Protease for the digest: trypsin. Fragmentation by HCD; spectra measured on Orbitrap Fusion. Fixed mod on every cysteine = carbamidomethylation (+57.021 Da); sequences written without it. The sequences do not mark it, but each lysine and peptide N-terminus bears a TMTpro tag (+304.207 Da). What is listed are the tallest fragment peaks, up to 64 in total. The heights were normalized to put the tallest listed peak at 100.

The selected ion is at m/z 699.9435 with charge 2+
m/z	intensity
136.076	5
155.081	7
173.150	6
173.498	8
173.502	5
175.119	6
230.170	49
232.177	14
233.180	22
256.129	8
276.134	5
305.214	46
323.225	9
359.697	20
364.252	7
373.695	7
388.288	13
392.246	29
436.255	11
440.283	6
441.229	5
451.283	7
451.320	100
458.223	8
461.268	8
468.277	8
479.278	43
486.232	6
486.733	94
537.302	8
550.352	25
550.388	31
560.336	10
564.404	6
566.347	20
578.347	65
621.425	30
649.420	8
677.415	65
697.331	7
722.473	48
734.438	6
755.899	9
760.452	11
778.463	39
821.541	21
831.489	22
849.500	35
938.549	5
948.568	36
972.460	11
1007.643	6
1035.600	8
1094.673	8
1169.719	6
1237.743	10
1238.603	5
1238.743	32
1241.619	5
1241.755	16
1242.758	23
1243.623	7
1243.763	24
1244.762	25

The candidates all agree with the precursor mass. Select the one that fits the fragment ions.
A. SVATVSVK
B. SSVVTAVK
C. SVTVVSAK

Answer: B, SSVVTAVK. The number of matched b and y ions is 6 for A, 13 for B and 4 for C.

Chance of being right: 99%
Assigned peaks: 305.214 cleaved tag, 364.252 a1, 392.246 b1, 451.283 a2, 451.320 y1, 461.268 b2-H2O, 479.278 b2, 550.352 a3, 550.388 y2, 560.336 b3-H2O, 578.347 b3, 621.425 y3, 649.420 a4, 677.415 b4, 722.473 y4, 760.452 b5-H2O, 778.463 b5, 821.541 y5, 831.489 b6-H2O, 849.500 b6, 948.568 b7, 1007.643 y7